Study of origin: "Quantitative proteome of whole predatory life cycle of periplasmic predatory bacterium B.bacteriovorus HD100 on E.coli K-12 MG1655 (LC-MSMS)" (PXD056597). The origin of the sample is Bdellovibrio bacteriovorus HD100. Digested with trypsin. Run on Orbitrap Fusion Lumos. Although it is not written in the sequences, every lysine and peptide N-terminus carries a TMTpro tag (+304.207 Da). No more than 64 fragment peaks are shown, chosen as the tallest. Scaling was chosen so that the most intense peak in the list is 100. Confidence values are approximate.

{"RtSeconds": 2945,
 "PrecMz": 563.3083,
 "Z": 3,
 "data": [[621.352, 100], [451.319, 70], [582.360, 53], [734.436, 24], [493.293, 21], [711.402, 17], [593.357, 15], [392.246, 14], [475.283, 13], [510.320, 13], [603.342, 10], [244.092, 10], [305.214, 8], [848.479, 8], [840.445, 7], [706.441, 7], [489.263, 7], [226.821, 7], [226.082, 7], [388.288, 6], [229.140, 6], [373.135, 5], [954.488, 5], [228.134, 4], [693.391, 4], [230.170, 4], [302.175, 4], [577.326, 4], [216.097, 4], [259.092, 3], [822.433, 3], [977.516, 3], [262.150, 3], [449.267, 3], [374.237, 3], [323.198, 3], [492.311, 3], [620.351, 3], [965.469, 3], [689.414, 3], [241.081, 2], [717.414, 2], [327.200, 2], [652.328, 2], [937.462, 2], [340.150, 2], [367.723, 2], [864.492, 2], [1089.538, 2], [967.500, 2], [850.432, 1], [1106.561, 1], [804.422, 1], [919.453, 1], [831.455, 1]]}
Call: STQINEEMK
Reliability: secure
Modified residues: only the fixed ones; Chemical formula: C59[13C]14H124N14[15N]4O24S; Calculated monoisotopic mass: 1686.9108 Da; Precursor error: -4.6 ppm; Order not fixed by the main ion series: none
Matched peaks:
mz,ion
216.097,NE-CO internal
226.082,NE-H2O internal
228.134,IN internal
241.081,EE-H2O internal
244.092,NE internal
259.092,EE internal
305.214,cleaved tag
373.135,NEE internal
392.246,b1
451.319,y1
475.283,b2-H2O
493.293,b2
582.360,y2
593.357,a3
603.342,b3-H2O
621.352,b3
693.391,y3-H2O
706.441,a4
711.402,y3
717.414,b4-NH3
734.436,b4
822.433,y4-H2O
831.455,b5-NH3
840.445,y4
848.479,b5
937.462,y5-NH3
954.488,y5
977.516,b6
1089.538,b7-NH3
1106.561,b7